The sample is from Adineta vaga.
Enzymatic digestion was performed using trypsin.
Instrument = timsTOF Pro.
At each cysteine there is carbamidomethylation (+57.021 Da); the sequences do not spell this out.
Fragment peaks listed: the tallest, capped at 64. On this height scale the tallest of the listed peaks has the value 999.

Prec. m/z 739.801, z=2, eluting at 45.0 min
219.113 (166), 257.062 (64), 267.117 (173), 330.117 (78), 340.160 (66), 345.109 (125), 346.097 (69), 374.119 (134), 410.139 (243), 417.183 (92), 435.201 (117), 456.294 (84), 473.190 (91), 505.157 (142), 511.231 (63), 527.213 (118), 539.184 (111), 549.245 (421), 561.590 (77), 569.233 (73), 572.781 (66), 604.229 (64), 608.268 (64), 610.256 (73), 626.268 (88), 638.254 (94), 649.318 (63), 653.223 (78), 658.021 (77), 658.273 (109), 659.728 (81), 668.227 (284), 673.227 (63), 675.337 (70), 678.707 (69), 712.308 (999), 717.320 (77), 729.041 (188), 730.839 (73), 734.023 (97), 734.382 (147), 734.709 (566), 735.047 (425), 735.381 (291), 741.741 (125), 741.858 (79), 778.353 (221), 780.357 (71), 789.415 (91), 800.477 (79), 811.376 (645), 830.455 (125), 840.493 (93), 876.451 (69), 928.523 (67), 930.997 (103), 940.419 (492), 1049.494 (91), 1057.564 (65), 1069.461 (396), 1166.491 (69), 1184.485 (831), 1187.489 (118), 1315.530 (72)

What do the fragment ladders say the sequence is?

Neutral precursor mass: 1477.587 Da, from m/z 739.801 at charge 2+.

For the y series, read from the C-terminus and start from water plus a proton (19.018):
y ion 435.201: +416.183 = a stretch that the mass alone does not identify
y ion 549.245: +114.044 = N
y ion 712.308: +163.063 = Y
y ion 811.376: +99.068 = V
y ion 940.419: +129.043 = E
y ion 1069.461: +129.042 = E
y ion 1184.485: +115.024 = D
y ion 1315.530: +131.045 = M
Delta (MH+ - last y): 163.06 = Y

The b-ion series, read from the N-terminus, with a start of 1.007 (one proton):
b ion 410.139: +409.132 = a stretch that the mass alone does not identify
b ion 539.184: +129.045 = E
b ion 668.227: +129.043 = E

Combined: YMDEEVYN[416.183 Da]. These steps give only the mass of each gap.

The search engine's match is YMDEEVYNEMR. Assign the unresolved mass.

EMR accounts for the 416.183 gap (calc. 416.184).
The peptide's calculated mass is 1477.585 Da.

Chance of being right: 99%
Fragment matches: 435.201 (y3), 549.245 (y4), 712.308 (y5), 811.376 (y6), 940.419 (y7), 1069.461 (y8), 1184.485 (y9), 1315.530 (y10), 658.273 (y10(2+)), 410.139 (b3), 539.184 (b4), 668.227 (b5), 267.117 (a2), 374.119 (int DEE), 473.190 (int DEEV), 505.157 (int MDEE)